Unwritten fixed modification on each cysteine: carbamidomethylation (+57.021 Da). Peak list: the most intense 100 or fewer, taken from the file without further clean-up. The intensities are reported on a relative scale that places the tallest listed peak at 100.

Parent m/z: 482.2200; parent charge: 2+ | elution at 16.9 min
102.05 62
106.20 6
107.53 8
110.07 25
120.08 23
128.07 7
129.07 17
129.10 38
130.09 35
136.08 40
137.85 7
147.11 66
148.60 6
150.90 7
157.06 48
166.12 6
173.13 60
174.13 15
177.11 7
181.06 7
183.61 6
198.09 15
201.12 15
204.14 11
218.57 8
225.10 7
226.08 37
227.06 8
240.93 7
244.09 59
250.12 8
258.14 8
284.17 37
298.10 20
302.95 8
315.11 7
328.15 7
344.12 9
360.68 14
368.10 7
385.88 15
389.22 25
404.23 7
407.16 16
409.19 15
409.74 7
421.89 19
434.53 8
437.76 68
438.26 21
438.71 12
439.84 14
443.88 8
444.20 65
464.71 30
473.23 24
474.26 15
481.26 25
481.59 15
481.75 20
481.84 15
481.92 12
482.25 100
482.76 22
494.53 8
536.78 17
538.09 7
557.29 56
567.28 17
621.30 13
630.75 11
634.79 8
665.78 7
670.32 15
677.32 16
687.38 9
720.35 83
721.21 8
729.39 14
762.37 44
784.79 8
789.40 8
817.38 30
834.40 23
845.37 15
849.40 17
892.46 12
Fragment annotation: 147.11 y1, 284.17 y2, 444.20 y3, 557.29 y4, 720.35 y5, 360.68 y5 2+, 244.09 b2, 407.16 b3, 129.10 y1-H2O, 130.09 y1-NH3, 226.08 b2-H2O, 227.06 b2-NH3, 102.05 a1, 298.10 internal CH, 110.07 Imm-H, 136.08 Imm-Y
What it could be:
#1 [Acetyl]-SNYICHK - 99%
PTMs: acetylation on the N-terminus
Matched intensity: 37%
Organism: Homo sapiens

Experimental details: Sample organism: Homo sapiens. Protein digestion was performed with trypsin. Fragmentation type: HCD.